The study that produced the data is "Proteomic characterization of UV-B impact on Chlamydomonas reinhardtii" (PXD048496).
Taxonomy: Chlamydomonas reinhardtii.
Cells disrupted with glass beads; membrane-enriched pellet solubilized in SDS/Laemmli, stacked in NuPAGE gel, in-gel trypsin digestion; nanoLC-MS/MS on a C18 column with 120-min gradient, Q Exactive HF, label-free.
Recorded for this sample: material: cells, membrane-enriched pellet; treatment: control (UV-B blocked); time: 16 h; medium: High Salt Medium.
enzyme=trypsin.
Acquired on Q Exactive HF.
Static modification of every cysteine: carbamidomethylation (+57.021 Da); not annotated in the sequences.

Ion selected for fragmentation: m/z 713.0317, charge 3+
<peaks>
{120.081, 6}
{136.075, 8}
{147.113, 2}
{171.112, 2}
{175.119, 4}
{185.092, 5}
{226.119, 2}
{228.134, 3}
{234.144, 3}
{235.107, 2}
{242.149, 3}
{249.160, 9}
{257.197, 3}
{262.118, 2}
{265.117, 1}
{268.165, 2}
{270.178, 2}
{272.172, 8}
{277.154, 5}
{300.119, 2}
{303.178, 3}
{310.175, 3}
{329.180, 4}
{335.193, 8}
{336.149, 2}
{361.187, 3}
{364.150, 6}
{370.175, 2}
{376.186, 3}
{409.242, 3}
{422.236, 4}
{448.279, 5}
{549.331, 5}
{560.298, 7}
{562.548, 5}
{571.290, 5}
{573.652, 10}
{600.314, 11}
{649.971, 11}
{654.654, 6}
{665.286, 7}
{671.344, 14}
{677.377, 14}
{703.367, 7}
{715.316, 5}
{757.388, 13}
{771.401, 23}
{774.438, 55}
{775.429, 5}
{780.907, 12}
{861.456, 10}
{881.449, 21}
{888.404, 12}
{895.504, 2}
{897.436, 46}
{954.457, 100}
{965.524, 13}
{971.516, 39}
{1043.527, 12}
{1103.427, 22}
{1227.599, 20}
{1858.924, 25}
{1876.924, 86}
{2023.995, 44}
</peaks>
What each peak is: {"1876.92": "y18", "774.44": "y8", "2024.00": "y19", "971.52": "y10-H2O", "1858.92": "y18-H2O", "771.40": "y15-H2O²⁺", "881.45": "y17²⁺", "677.38": "y7", "861.46": "y9", "335.19": "y3", "364.15": "internal FDT", "120.08": "F immonium", "185.09": "internal SP", "448.28": "y4", "549.33": "y5", "422.24": "y9-H2O²⁺", "234.14": "y2", "376.19": "b3", "370.18": "internal QSPG", "226.12": "internal PGA", "147.11": "y1"}
Likeliest peptide: IFDTTLRDGEQSPGATLTSK
Posterior probability: 99%
PTMs: none
Calculated mass: 2136.0699 Da
Error: +1.6 ppm
Intensity explained: 47%
Backbone bonds with an ion: 11 of 19
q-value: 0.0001
Source protein: 2-isopropylmalate synthase (CHLRE_06g258733v5, A0A2K3DMI3)
Position in protein: 428-447
Species: Chlamydomonas reinhardtii
Neutral mass: 2136.073 Da
Residues whose order the peaks leave open: T4-Q11, G14-A15